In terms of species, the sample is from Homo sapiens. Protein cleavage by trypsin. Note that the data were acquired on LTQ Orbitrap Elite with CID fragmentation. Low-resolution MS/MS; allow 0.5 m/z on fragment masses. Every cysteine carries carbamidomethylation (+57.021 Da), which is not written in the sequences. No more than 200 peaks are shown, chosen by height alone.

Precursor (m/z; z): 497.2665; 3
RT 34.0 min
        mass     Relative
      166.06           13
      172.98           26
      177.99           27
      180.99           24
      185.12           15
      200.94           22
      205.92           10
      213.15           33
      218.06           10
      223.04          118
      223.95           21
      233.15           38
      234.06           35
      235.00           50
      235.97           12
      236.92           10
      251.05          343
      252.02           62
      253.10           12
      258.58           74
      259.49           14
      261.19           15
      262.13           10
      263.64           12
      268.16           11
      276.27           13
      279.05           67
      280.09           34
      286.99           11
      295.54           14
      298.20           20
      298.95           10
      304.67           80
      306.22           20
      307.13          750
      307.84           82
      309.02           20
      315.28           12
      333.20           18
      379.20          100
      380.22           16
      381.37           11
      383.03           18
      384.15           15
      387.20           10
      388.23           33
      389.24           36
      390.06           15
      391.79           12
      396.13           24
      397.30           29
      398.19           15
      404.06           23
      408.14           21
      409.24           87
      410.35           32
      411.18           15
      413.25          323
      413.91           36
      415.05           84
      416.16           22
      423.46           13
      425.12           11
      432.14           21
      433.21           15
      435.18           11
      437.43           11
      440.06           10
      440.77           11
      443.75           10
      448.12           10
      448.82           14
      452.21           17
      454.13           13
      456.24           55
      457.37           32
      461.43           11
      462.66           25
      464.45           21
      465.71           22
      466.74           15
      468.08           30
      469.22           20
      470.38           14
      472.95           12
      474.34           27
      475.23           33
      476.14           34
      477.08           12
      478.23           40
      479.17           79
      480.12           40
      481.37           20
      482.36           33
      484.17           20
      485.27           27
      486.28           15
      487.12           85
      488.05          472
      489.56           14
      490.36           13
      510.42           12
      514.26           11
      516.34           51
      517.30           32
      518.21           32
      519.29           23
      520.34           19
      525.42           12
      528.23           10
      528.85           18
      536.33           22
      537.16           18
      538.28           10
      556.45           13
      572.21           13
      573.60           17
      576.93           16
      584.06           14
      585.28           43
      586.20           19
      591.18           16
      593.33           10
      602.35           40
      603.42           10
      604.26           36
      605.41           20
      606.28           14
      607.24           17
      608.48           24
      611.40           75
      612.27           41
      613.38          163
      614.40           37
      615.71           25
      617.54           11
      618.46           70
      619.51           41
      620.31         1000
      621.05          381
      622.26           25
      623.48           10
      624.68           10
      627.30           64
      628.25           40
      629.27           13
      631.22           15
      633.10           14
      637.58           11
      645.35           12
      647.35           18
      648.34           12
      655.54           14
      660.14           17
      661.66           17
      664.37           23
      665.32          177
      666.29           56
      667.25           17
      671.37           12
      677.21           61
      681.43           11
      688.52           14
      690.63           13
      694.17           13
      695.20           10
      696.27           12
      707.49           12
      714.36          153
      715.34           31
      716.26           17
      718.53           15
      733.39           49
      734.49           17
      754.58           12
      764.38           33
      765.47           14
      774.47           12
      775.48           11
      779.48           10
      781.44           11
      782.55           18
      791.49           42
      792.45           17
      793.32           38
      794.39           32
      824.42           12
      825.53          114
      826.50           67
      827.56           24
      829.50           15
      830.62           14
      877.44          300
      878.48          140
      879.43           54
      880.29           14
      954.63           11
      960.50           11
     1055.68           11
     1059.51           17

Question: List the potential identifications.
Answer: HLPSTEPDPHVVR(+6.02)
Probability: 0.99

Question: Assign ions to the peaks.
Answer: 223.04 = a(2), 233.15 = b(2)-H2O, 251.05 = b(2), 307.13 = y(5)²⁺, 379.20 = y(3), 380.22 = y(3) isotope, 413.25 = y(7)²⁺, 488.05 = b(9)²⁺, 516.34 = y(4), 536.33 = b(5), 613.38 = y(5), 614.40 = y(5) isotope, 620.31 = y(11)²⁺, 665.32 = b(6), 666.29 = b(6) isotope, 825.53 = y(7), 826.50 = y(7) isotope, 877.44 = b(8), 878.48 = b(8) isotope